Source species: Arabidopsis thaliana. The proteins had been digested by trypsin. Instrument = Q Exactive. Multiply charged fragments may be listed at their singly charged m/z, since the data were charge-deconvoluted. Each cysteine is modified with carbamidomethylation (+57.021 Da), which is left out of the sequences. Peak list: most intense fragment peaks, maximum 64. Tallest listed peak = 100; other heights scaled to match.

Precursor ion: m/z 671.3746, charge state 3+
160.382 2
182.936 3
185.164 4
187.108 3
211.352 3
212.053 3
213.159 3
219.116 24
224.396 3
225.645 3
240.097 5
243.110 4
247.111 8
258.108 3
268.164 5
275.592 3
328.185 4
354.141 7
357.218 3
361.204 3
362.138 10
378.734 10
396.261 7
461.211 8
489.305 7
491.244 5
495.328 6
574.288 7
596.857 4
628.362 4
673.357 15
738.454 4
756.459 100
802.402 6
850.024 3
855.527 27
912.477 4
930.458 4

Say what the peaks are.
y7+ at 756.459 | y8+ at 855.527 | a2+ at 219.116 | b6+ at 673.357 | y7++ at 378.734 | b3+ at 362.138 | b2+ at 247.111 | b4+ at 461.211 | b5+ at 574.288 | int(PGIK) at 396.261 | y4+ at 489.305 | b7+ at 802.402 | int(PGIKV) at 495.328 | int(EQ-H2O) at 240.097 | int(PGI) at 268.164 | y11-H2O++ at 596.857 | int(QN) at 243.110 | y7-H2O+ at 738.454 | b8+ at 930.458 | int(VL-CO) at 185.164 | int(DVL) at 328.185 | y3+ at 361.204 | int(EQ) at 258.108 | int(VL) at 213.159

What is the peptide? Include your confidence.
M[+15.9949]VDVLVEQNIVPGIKVDK (prob. 99%)